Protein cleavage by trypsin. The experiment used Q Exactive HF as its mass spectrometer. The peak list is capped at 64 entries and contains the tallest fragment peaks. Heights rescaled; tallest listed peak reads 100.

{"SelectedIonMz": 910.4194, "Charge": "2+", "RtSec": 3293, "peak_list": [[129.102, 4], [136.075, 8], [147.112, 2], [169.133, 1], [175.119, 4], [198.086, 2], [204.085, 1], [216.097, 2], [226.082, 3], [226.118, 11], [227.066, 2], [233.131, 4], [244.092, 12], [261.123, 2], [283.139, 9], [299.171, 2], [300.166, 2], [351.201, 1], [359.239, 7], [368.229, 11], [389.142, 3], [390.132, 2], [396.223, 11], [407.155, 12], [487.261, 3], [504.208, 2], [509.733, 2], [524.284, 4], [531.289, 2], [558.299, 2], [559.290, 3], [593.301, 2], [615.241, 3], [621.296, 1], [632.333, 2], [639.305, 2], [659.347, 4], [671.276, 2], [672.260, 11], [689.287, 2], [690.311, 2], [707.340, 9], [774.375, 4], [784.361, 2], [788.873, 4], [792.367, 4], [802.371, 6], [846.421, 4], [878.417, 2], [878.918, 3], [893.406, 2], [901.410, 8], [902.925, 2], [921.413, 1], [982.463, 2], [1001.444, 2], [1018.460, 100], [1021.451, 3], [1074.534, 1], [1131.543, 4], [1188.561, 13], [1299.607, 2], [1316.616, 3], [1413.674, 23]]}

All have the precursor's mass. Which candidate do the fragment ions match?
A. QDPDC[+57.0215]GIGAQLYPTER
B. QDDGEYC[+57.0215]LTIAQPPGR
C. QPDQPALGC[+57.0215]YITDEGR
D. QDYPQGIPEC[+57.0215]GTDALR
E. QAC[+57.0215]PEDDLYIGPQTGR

D fits best. Matched ions (b and y): 3 for A, 3 for B, 2 for C, 18 for D and 2 for E.

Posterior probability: 99%
Annotated peaks: 175.119 -> y1 | 359.239 -> y3 | 632.333 -> y6 | 792.367 -> y7 | 921.413 -> y8 | 1018.460 -> y9 | 509.733 -> y9(2+) | 1131.543 -> y10 | 1188.561 -> y11 | 1316.616 -> y12 | 1413.674 -> y13 | 707.340 -> y13(2+) | 788.873 -> y14(2+) | 244.092 -> b2 | 407.155 -> b3 | 504.208 -> b4 | 689.287 -> b6 | 802.371 -> b7 | 1299.607 -> y12-NH3 | 226.082 -> b2-H2O | 227.066 -> b2-NH3 | 389.142 -> b3-H2O | 390.132 -> b3-NH3 | 615.241 -> b5-NH3 | 671.276 -> b6-H2O | 672.260 -> b6-NH3 | 784.361 -> b7-H2O | 216.097 -> a2 | 774.375 -> a7 | 901.410 -> precursor-H2O(2+) | 226.118 -> internal PQ | 261.123 -> internal YP | 283.139 -> internal PQG | 299.171 -> internal QGI | 396.223 -> internal PQGI | 136.075 -> imm. Y